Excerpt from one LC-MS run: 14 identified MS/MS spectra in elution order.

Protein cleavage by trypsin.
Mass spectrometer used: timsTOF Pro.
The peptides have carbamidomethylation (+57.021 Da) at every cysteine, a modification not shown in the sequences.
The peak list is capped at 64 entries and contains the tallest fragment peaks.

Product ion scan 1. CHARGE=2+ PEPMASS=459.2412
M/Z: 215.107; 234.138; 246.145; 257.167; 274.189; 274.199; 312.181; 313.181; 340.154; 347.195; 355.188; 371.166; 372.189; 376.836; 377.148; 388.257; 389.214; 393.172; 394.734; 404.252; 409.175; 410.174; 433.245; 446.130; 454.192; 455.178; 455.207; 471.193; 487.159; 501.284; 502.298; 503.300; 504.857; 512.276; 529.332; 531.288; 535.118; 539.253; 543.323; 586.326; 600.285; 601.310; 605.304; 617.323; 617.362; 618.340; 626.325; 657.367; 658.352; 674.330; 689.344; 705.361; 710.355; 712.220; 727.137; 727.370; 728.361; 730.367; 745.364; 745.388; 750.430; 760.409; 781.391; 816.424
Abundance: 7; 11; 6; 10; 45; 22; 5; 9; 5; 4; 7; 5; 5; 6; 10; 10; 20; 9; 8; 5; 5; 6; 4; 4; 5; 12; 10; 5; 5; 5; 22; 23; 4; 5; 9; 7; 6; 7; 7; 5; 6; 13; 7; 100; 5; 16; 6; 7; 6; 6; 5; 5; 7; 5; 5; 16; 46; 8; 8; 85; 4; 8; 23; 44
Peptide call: TAQDLDVR
Conf.: confident
Explained intensity: 48%
Bonds covered: 6 of 7
Observed mass: 916.468 Da
Stretches of unproven order: V7-R8
Assigned peaks: 274.189 = y2, 372.189 = y3-NH3, 389.214 = y3, 502.298 = y4, 617.323 = y5, 727.370 = y6-H2O, 728.361 = y6-NH3, 745.388 = y6, 816.424 = y7

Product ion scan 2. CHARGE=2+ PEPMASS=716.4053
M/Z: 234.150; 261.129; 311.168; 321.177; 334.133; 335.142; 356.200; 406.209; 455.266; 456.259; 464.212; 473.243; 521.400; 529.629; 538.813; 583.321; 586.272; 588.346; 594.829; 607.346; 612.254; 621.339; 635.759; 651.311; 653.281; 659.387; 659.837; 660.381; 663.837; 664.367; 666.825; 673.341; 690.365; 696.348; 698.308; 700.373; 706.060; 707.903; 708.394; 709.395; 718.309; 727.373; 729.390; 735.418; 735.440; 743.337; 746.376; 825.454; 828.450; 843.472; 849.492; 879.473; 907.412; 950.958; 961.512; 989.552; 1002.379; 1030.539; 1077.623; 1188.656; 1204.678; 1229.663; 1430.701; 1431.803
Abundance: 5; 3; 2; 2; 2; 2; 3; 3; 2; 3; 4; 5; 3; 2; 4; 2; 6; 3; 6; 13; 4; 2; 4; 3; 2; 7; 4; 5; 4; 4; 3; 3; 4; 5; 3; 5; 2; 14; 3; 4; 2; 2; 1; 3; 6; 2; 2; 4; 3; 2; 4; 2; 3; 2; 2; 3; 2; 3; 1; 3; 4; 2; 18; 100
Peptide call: NLQVQNKPYISK
Conf.: probable
Explained intensity: 50%
Bonds covered: 8 of 11
Protein match: HotDog ACOT-type domain-containing protein (PBANKA_0314600, A0A509AF25)
Protein's organism: Plasmodium berghei
Observed mass: 1430.796 Da
Stretches of unproven order: P8-I10, S11-K12
Assigned peaks: 234.150 = y2, 356.200 = b3, 455.266 = b4, 538.813 = y9 2+, 583.321 = b5, 607.346 = y5, 659.387 = y11 2+, 707.903 = prec-NH3 2+, 735.440 = y6, 825.454 = b7, 849.492 = y7, 1204.678 = y10, 1431.803 = prec

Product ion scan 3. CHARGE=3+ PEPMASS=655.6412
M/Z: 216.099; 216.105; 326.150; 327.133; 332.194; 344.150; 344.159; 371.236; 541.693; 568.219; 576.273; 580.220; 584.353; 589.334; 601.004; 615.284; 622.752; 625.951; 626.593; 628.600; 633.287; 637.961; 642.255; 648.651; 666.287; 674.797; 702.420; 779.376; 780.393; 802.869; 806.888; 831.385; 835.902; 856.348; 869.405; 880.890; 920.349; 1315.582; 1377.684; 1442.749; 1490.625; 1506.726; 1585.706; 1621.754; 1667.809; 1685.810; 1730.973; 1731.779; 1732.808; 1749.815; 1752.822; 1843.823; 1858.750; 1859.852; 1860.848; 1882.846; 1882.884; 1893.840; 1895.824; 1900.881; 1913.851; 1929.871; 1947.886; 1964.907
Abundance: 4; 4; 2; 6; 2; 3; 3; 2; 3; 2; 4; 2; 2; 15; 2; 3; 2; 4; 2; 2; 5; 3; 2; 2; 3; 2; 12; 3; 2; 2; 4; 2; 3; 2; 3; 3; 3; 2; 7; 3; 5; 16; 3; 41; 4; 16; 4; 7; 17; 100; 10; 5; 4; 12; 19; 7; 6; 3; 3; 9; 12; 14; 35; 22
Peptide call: SQQDEERM[Oxidation]DQLSNQLK
Conf.: probable
Explained intensity: 55%
Bonds covered: 7 of 15
Observed mass: 1963.902 Da
Stretches of unproven order: S1-Q2, E6-D9, S12-K16
Assigned peaks: 216.099 = b2, 326.150 = b3-H2O, 327.133 = b3-NH3, 344.159 = b3, 371.236 = y3-NH3, 568.219 = b9 2+, 589.334 = y5, 702.420 = y6, 802.869 = y13-NH3 2+, 856.348 = b7-NH3, 1377.684 = y11, 1506.726 = y12, 1621.754 = y13, 1685.810 = y14-CH4SO, 1749.815 = y14, 1859.852 = y15-H2O, 1860.848 = y15-NH3, 1964.907 = prec

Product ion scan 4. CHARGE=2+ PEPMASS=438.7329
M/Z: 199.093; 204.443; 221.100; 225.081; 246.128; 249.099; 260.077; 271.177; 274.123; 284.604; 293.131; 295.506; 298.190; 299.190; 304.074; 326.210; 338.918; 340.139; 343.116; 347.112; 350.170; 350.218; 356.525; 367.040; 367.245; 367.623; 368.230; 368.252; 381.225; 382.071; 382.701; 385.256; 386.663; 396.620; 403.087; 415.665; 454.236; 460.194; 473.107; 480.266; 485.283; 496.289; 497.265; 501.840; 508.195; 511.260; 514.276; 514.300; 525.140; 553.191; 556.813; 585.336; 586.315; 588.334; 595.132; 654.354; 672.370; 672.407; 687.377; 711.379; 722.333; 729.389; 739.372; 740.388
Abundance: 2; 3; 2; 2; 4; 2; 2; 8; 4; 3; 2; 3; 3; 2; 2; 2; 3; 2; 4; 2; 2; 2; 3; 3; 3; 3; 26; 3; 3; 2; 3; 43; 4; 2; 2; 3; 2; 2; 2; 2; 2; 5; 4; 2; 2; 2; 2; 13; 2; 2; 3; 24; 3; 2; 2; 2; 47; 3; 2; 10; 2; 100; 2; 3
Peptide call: FGSAEPLR
Conf.: confident
Explained intensity: 68%
Bonds covered: 5 of 7
Observed mass: 875.451 Da
Stretches of unproven order: P6-R8
Assigned peaks: 271.177 = y2-NH3, 367.245 = y3-H2O, 368.230 = y3-NH3, 385.256 = y3, 496.289 = y4-H2O, 514.300 = y4, 585.336 = y5, 654.354 = y6-H2O, 672.370 = y6, 711.379 = y7-H2O, 729.389 = y7

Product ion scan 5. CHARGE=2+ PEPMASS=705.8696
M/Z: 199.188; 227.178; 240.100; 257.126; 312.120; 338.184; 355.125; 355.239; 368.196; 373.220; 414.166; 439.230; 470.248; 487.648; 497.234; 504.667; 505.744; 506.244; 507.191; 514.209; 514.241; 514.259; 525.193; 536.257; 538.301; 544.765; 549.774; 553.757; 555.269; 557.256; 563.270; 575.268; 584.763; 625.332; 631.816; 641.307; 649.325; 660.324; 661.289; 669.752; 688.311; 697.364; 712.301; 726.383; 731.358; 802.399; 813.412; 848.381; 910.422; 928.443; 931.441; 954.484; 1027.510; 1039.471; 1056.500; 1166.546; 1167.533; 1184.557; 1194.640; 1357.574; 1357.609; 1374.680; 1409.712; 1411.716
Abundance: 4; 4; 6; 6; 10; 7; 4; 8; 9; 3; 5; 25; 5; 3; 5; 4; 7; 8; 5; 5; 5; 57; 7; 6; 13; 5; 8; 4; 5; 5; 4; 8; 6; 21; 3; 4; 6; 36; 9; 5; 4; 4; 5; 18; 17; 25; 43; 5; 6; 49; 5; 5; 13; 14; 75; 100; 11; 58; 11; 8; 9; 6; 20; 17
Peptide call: IIQQDSSSITYR
Conf.: confident
Explained intensity: 50%
Bonds covered: 8 of 11
Observed mass: 1409.725 Da
Stretches of unproven order: S7-I9, Y11-R12
Assigned peaks: 227.178 = b2, 257.126 = int(QQ), 338.184 = y2, 355.239 = b3, 439.230 = y3, 649.325 = y11 2+, 697.364 = prec-NH3 2+, 726.383 = y6, 813.412 = y7, 910.422 = y8-H2O, 928.443 = y8, 954.484 = b9-H2O, 1039.471 = y9-NH3, 1056.500 = y9, 1166.546 = y10-H2O, 1167.533 = y10-NH3, 1184.557 = y10

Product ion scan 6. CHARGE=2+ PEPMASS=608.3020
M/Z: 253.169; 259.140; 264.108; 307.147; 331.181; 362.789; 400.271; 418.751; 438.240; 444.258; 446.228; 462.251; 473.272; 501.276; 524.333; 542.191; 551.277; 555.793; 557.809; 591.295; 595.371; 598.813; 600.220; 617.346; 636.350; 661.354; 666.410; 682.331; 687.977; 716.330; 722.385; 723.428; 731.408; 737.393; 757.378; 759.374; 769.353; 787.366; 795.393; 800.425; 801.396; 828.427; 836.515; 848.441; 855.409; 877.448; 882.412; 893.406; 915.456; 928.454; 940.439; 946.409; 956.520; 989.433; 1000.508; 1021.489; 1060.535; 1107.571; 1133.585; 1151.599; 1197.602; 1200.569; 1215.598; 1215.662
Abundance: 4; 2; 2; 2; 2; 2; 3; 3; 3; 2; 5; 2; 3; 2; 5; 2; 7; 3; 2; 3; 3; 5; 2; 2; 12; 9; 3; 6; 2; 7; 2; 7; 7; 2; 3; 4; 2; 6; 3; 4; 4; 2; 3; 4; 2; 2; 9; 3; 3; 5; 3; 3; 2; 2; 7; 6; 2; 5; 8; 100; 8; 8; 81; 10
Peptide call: IRSSM[Oxidation]YWTR
Conf.: probable
Explained intensity: 26%
Bonds covered: 5 of 8
Observed mass: 1214.589 Da
Stretches of unproven order: I1-R2, T8-R9
Assigned peaks: 253.169 = b2-NH3, 259.140 = y2-NH3, 444.258 = b4, 462.251 = y3, 591.295 = b5, 882.412 = y7-CH4SO, 940.439 = b7, 946.409 = y7, 1215.598 = prec

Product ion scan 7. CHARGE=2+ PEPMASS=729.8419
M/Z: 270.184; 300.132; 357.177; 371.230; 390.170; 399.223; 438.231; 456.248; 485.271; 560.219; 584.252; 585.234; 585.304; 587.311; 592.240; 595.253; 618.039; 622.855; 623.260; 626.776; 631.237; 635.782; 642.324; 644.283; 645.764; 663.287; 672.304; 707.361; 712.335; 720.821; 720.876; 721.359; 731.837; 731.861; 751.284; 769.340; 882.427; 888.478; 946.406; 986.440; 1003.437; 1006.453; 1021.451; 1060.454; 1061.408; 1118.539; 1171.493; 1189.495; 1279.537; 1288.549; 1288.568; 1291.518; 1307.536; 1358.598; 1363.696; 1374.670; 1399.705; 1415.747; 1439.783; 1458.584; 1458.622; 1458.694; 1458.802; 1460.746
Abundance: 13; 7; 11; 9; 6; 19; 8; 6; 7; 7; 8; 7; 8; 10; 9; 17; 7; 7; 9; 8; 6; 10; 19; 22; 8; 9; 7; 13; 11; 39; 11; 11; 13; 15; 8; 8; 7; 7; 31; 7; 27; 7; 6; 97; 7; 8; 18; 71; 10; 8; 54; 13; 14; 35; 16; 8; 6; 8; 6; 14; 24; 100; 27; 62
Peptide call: VAVEGGGCSGFQYK
Conf.: confident
Explained intensity: 44%
Bonds covered: 8 of 13
Observed mass: 1457.669 Da
Stretches of unproven order: V1-A2, G7-S9, Q12-K14
Assigned peaks: 270.184 = b3, 357.177 = int(AVEG), 371.230 = a4, 399.223 = b4, 438.231 = y3, 456.248 = b5, 585.304 = y4, 595.253 = y11 2+, 635.782 = y12-H2O 2+, 642.324 = y5, 712.335 = y6-NH3, 720.821 = prec-H2O 2+, 946.406 = y8, 1003.437 = y9, 1021.451 = b11, 1060.454 = y10, 1171.493 = y11-H2O, 1189.495 = y11, 1288.568 = y12

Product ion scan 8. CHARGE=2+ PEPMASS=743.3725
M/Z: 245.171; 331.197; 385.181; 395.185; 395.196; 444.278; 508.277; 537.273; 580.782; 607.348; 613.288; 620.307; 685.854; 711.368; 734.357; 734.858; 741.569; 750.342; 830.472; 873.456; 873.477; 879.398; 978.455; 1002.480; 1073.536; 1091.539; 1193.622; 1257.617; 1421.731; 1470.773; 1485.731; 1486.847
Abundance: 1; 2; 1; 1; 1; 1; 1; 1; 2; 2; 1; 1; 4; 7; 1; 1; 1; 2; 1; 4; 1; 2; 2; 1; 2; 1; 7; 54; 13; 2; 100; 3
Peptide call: DLPSAEHEVLM[Oxidation]TK
Conf.: confident
Explained intensity: 88%
Bonds covered: 10 of 12
Observed mass: 1484.730 Da
Stretches of unproven order: M11-K13
Assigned peaks: 331.197 = y3-CH4SO, 395.196 = y3, 508.277 = y4, 537.273 = y9 2+, 580.782 = y10 2+, 607.348 = y5, 613.288 = b6, 620.307 = y11-H2O 2+, 685.854 = y12 2+, 711.368 = prec-CH4SO 2+, 734.357 = prec-H2O 2+, 734.858 = prec-NH3 2+, 750.342 = b7, 873.456 = y7, 879.398 = b8, 978.455 = b9, 1002.480 = y8, 1073.536 = y9, 1091.539 = b10, 1193.622 = y11-CH4SO, 1257.617 = y11, 1485.731 = prec

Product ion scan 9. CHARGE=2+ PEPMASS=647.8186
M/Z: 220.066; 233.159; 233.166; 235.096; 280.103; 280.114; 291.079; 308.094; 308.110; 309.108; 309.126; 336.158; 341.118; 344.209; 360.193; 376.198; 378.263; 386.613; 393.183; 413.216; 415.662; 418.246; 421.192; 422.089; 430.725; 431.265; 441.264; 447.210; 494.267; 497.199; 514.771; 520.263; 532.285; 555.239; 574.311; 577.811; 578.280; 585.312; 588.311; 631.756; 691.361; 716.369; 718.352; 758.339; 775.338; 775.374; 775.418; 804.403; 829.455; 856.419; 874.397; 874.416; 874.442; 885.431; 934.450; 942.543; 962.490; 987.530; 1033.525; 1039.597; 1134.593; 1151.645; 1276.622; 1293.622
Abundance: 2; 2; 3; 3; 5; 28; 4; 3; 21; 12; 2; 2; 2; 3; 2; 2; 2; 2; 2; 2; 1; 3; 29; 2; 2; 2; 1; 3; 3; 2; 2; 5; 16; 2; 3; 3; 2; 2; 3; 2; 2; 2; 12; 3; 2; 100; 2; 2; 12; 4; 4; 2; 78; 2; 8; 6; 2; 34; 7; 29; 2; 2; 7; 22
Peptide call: CFIVGADNVGSR
Conf.: confident
Explained intensity: 63%
Bonds covered: 7 of 11
Observed mass: 1293.623 Da
Stretches of unproven order: A6-D7, V9-R12
Assigned peaks: 280.114 = a2, 308.110 = b2, 418.246 = y4, 421.192 = b3, 494.267 = y10 2+, 520.263 = b4, 532.285 = y5, 718.352 = y7, 758.339 = y8-NH3, 775.374 = y8, 856.419 = y9-H2O, 874.442 = y9, 987.530 = y10, 1134.593 = y11

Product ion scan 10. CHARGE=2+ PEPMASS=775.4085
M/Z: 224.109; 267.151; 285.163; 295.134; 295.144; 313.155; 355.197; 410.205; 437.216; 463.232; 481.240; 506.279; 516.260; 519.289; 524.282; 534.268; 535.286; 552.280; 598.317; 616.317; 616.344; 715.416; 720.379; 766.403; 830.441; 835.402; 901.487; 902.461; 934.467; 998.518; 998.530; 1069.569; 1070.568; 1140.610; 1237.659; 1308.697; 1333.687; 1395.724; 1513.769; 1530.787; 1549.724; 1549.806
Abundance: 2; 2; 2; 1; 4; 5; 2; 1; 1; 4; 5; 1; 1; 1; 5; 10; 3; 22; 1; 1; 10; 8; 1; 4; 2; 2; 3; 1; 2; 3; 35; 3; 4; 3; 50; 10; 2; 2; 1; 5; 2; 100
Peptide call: GPSPAAASPEGSPLRR
Conf.: probable
Explained intensity: 65%
Bonds covered: 5 of 15
Observed mass: 1548.802 Da
Stretches of unproven order: G1-P2, P4-A5, S8-R16
Assigned peaks: 355.197 = int(GSPL), 410.205 = b5, 463.232 = b6-H2O, 481.240 = b6, 524.282 = a7, 534.268 = b7-H2O, 535.286 = y10 2+, 552.280 = b7, 766.403 = prec-H2O 2+, 998.530 = y9, 1069.569 = y10, 1070.568 = y10 isotope, 1140.610 = y11, 1308.697 = y13, 1395.724 = y14, 1549.806 = prec

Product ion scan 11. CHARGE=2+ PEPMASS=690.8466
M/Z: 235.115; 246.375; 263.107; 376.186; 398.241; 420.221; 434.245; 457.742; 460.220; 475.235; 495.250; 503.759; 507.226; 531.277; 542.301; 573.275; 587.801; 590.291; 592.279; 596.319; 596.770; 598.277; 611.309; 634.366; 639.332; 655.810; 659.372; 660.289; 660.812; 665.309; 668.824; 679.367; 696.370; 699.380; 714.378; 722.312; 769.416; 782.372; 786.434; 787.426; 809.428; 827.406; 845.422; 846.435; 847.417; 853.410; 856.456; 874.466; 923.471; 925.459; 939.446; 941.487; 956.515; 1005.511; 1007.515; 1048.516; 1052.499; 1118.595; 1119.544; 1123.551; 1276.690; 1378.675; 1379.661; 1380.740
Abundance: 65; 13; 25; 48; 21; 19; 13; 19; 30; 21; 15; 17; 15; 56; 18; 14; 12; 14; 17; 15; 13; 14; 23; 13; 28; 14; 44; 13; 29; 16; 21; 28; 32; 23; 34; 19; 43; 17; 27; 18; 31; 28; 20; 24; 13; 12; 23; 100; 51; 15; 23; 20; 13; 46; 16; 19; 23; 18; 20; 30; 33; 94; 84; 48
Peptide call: DFLMSQKPTATAA
Conf.: confident
Explained intensity: 33%
Bonds covered: 8 of 12
Protein match: 40S ribosomal protein S12 (PBANKA_0405400, A0A509AG75)
Protein's organism: Plasmodium berghei
Observed mass: 1379.679 Da
Stretches of unproven order: D1-F2, P8-T9, T11-A13
Assigned peaks: 263.107 = b2, 376.186 = b3, 398.241 = int(KPTA), 460.220 = int(LMSQ), 475.235 = int(MSQK), 507.226 = b4, 531.277 = y6, 659.372 = y7, 722.312 = b6, 769.416 = y8-H2O, 787.426 = y8, 856.456 = y9-H2O, 874.466 = y9, 1005.511 = y10, 1048.516 = b9, 1118.595 = y11, 1119.544 = b10

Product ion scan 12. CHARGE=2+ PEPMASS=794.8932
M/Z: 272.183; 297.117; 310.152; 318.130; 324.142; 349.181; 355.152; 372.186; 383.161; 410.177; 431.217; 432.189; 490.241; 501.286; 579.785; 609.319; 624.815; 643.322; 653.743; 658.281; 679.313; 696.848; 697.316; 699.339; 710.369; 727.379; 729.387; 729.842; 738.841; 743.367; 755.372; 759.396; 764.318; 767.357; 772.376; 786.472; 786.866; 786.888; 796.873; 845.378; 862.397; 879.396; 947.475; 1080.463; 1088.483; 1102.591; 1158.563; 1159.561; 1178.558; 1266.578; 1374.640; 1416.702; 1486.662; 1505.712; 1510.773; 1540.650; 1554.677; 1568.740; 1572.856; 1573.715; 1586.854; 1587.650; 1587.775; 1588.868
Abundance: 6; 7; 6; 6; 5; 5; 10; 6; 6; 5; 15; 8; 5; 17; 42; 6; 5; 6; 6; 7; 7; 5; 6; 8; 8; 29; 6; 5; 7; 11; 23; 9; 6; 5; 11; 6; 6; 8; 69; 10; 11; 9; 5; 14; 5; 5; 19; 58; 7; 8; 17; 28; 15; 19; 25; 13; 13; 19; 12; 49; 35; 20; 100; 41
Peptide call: LTTDPNGYPEPAWK
Conf.: probable
Explained intensity: 20%
Bonds covered: 6 of 13
Observed mass: 1587.772 Da
Stretches of unproven order: L1-T2, T3-D4, P5-N6, P9-E10, P11-K14
Assigned peaks: 431.217 = b4, 501.286 = y4, 579.785 = y10 2+, 679.313 = y12-NH3 2+, 699.339 = b7, 727.379 = y6, 729.842 = y13-NH3 2+, 845.378 = b8-NH3, 862.397 = b8, 947.475 = y8, 1088.483 = b10, 1158.563 = y10, 1374.640 = y12

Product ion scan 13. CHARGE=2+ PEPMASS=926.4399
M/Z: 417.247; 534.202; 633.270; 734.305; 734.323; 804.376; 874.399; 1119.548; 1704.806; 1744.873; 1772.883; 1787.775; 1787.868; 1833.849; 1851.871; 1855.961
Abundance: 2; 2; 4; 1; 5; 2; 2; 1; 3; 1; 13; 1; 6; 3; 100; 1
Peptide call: FPCEVTPTEGGIM[Oxidation]VGNK
Conf.: probable
Explained intensity: 80%
Bonds covered: 6 of 16
Protein match: Glyceraldehyde-3-phosphate dehydrogenase (PBANKA_1326400, A0A509AQ04)
Protein's organism: Plasmodium berghei
Observed mass: 1850.865 Da
Stretches of unproven order: C3-E4, P7-M13, V14-K17
Assigned peaks: 417.247 = y4, 534.202 = b4, 633.270 = b5, 734.323 = b6, 804.376 = y15 2+, 1704.806 = y16, 1851.871 = prec

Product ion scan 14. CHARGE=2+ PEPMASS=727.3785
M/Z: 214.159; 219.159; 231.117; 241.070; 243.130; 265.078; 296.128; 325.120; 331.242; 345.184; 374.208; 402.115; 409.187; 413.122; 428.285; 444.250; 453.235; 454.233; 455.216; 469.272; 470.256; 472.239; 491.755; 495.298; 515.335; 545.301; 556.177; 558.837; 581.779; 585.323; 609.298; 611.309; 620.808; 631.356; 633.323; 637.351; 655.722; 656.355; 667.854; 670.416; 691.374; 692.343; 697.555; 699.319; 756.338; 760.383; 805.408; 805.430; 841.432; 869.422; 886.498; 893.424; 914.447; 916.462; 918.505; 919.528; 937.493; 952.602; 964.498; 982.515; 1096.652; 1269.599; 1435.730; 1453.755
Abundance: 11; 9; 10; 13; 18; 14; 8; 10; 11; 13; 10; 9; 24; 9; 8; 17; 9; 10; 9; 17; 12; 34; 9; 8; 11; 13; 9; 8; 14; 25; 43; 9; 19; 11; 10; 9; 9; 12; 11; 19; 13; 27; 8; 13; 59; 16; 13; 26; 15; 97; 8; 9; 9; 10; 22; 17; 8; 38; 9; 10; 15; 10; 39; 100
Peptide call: LTQELIM[Oxidation]SLSM[Oxidation]R
Conf.: probable
Explained intensity: 36%
Bonds covered: 5 of 11
Observed mass: 1452.742 Da
Stretches of unproven order: L1-E4, S8-L9, S10-R12
Assigned peaks: 374.208 = int(LIM[Oxidation]), 409.187 = y3, 454.233 = b4-H2O, 455.216 = b4-NH3, 472.239 = b4, 491.755 = y8 2+, 545.301 = y5-CH4SO, 585.323 = b5, 609.298 = y5, 692.343 = y6-CH4SO, 756.338 = y6, 869.422 = y7, 918.505 = y8-CH4SO, 964.498 = y8-H2O, 982.515 = y8